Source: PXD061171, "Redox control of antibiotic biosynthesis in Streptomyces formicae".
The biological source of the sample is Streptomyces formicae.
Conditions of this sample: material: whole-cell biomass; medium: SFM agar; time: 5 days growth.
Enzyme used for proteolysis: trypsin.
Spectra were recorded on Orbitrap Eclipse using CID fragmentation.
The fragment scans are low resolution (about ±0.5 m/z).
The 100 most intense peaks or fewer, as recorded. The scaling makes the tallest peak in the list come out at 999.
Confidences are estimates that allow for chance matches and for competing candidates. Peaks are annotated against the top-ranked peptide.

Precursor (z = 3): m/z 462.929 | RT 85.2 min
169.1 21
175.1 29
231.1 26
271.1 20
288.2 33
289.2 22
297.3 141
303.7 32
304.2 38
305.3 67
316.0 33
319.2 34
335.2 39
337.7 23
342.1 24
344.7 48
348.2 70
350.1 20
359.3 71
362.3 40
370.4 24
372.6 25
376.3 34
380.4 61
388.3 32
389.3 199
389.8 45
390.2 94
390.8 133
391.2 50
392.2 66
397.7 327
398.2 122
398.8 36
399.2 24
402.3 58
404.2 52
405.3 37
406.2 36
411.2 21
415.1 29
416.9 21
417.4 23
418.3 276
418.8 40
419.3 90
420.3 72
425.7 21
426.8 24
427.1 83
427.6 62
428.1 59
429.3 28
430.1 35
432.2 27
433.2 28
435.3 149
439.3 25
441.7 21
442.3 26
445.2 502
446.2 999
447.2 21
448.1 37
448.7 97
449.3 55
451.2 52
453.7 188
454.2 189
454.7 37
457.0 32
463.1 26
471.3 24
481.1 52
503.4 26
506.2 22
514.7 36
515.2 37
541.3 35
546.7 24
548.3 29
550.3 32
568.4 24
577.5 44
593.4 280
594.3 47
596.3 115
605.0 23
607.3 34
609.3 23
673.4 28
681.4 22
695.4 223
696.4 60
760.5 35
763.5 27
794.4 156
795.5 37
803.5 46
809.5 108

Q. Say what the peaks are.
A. 446.2: y4, 397.7: b5 2+, 593.4: y5, 695.4: b4, 794.4: b5, 297.3: y5 2+, 359.3: y3, 696.4: b4 isotope, 594.3: y5 isotope, 362.3: b1, 795.5: b5 isotope, 548.3: b3, 433.2: b2, 447.2: y4 isotope

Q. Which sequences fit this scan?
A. [+304.2071]-GADFVFSAIR
Certainty: high

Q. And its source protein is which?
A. Putative 6-phospho-beta-glucosidase (KY5_7006, A0A291QKL9), residues 74 to 83 (shared; other genes: 1).

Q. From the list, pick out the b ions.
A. b1, b2, b3, b4 and b5.